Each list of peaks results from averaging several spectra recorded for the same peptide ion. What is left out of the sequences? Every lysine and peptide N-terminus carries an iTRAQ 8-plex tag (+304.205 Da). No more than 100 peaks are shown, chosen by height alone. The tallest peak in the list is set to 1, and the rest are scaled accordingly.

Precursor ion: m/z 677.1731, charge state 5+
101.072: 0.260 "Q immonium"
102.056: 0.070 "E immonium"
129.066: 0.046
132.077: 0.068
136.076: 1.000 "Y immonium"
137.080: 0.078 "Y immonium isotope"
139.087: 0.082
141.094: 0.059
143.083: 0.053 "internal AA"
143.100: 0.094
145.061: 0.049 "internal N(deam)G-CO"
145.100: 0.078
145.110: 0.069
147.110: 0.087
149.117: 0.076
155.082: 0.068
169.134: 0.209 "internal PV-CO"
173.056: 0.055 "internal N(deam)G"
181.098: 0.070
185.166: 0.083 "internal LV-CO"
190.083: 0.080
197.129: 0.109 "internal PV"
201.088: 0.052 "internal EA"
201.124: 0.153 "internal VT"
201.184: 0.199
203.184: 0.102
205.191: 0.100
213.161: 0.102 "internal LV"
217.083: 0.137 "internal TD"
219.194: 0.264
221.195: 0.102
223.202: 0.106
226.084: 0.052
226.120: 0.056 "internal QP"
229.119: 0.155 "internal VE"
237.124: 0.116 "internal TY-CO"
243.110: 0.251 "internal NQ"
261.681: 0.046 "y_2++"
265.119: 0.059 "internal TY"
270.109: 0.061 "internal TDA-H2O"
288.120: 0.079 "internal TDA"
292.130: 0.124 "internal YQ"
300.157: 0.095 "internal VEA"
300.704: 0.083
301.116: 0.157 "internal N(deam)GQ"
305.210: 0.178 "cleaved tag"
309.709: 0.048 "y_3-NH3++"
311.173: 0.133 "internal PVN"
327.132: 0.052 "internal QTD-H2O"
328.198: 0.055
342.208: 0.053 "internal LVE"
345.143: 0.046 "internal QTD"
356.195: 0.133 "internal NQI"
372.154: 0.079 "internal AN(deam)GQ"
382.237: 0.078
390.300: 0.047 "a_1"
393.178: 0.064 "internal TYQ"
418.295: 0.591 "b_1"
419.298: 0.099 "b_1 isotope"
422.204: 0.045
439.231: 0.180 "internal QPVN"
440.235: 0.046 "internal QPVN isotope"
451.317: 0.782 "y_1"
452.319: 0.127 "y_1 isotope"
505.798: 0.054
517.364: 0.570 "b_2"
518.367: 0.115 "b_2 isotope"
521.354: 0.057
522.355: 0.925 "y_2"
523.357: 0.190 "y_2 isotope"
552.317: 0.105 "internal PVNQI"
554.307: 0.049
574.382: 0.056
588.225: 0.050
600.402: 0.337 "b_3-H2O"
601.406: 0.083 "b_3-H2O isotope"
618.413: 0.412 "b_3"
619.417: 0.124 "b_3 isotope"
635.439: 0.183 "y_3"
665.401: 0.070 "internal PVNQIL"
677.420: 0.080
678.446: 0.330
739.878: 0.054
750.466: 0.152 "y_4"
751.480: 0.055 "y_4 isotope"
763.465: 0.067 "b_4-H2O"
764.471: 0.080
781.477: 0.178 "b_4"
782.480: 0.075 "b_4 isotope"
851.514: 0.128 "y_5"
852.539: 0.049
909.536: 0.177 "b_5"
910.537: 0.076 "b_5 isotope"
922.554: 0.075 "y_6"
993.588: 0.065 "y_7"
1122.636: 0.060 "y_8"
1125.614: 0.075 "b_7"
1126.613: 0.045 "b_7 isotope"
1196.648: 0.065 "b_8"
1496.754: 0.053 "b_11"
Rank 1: LVTYQTDAN(deam)GQPVNQILVEAATDIAK
Probability correct: 90%
Competing matches: LVTYQTDANGQPVN(deam)QILVEAATDIAK - 5%
Explained intensity: 79%
Backbone bonds with an ion: 16 of 25
Organism: Escherichia coli

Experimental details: The sample comes from Escherichia coli. Peptide fragmentation: HCD.